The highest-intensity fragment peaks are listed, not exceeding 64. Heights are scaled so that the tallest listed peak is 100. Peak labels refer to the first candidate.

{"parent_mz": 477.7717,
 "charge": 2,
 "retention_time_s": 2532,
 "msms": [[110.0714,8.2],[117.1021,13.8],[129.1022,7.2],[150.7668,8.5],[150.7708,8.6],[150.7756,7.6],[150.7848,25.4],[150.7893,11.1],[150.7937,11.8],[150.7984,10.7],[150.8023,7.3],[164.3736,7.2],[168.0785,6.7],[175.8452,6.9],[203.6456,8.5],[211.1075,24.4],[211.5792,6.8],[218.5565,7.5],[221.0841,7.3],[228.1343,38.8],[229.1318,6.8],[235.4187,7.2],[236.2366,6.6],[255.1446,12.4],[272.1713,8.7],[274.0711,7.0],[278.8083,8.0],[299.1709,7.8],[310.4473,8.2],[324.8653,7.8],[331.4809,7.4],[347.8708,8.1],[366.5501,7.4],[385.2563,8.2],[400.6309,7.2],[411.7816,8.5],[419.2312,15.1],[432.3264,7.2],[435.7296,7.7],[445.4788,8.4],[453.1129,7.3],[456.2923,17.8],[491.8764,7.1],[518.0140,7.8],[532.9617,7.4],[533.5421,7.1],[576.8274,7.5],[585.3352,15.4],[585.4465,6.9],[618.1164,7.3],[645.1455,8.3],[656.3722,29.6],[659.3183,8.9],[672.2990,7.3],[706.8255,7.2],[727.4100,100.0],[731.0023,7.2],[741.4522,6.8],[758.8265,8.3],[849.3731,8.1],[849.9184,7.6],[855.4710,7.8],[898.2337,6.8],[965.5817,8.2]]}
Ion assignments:
- 272.1713: y2
- 385.2563: y3
- 456.2923: y4
- 585.3352: y5
- 656.3722: y6
- 727.4100: y7
- 855.4710: y8
- 228.1343: b2
- 299.1709: b3
- 255.1446: y2-NH3
- 419.2312: y8-H2O²⁺
- 211.1075: b2-NH3
Ranking:
- VQAAEALPR, 0.99
Elemental formula: C41H71N13O13
Calculated mass: 953.5294 Da
Error: -0.6 ppm
Intensity explained: 40%

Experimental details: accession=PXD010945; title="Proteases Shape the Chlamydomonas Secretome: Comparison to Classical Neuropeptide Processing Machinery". This one is from Chlamydomonas reinhardtii. Conditions of this sample: material: soluble secretome of mating gametes; extract: SDS-PAGE gel slice, tryptic digest. Proteins were digested with trypsin. Note that the instrument was Orbitrap Fusion.